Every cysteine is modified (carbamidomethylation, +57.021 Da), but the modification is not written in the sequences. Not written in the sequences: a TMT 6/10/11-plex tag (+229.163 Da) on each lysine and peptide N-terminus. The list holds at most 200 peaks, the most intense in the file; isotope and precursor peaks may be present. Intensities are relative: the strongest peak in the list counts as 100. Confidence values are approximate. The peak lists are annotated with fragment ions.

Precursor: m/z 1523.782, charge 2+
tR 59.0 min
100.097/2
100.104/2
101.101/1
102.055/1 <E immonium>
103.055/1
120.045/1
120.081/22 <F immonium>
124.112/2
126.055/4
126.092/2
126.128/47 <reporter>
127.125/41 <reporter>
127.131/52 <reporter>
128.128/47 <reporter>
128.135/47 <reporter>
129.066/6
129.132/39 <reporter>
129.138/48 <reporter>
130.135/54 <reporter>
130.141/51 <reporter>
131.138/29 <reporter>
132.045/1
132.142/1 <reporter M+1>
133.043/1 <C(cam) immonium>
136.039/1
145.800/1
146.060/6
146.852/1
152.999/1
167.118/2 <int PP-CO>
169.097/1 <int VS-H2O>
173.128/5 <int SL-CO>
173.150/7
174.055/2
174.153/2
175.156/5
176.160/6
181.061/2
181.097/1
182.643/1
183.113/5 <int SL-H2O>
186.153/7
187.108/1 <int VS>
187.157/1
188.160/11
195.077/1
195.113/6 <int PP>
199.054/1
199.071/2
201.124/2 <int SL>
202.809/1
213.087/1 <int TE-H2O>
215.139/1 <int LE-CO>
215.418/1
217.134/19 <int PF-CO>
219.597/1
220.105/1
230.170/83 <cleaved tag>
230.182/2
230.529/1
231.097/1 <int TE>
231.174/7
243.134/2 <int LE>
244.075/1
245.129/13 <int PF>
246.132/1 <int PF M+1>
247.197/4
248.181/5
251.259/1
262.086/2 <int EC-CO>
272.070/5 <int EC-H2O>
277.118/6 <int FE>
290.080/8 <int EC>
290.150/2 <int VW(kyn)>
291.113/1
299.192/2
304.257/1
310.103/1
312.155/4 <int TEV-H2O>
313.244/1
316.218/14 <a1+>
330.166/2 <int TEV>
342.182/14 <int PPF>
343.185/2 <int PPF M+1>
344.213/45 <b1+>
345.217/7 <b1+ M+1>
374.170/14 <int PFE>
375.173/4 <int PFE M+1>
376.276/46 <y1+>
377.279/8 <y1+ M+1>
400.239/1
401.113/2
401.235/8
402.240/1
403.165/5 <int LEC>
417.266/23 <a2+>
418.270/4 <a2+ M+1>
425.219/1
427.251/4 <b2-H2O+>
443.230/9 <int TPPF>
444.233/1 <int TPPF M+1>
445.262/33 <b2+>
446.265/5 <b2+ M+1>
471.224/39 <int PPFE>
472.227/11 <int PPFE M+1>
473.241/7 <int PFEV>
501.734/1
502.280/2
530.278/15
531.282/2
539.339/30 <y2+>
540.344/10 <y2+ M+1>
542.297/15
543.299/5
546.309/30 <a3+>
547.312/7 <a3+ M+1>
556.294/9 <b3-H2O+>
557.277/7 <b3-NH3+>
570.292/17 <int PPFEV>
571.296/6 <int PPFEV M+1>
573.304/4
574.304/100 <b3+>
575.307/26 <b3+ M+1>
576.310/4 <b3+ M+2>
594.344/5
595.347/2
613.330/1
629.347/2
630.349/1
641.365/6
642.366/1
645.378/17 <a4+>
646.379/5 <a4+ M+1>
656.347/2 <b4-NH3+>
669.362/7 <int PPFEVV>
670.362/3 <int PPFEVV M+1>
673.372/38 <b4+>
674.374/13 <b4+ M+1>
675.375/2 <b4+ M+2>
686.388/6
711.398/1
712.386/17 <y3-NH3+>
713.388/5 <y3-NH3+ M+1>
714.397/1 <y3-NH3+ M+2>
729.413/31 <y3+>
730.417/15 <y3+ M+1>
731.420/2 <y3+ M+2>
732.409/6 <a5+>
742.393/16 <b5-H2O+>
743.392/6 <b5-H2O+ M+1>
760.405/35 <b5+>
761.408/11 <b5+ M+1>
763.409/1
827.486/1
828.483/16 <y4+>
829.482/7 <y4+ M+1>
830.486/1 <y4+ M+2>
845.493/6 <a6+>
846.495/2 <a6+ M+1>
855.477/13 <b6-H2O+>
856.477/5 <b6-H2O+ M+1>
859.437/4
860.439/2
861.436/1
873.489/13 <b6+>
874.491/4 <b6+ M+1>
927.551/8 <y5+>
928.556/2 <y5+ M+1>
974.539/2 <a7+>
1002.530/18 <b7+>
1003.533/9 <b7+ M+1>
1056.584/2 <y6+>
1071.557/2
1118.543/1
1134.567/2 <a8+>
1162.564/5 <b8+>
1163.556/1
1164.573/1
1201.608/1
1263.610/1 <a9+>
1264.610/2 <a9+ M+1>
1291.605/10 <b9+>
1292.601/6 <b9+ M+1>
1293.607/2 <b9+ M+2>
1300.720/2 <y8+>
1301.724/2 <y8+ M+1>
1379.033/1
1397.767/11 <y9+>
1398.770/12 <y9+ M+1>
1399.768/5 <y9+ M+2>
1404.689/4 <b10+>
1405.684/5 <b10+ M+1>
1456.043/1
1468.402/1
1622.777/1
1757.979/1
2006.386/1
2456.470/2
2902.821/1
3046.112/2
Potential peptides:
1. NTEVSLECELSGTPPFEVVW(kyn)YK	0.90
PTMs: oxidation to kynurenine on W20
Theoretical neutral mass: 3045.5411 Da
Cleavages seen: 18 of 21
From protein: Titin (Ttn, A2ASS6)
Position in protein: 6419-6440
Species: Mus musculus

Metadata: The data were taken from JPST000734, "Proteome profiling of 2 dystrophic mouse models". The analysed material came from Mus musculus. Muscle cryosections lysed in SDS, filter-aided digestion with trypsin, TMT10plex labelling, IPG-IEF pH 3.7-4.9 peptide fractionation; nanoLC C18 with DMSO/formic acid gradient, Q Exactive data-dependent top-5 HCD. Experimental condition: strain: C57BL/6 background; material: tibialis anterior muscle; health: mixed: healthy and Duchenne muscular dystrophy models; time: 80 weeks of age; multiplexed genotypes: wild type, mdx, mdx52 (3 mice each); fraction: IEF fraction 25. Cleaved with trypsin. Instrument: Q Exactive; fragmentation: HCD.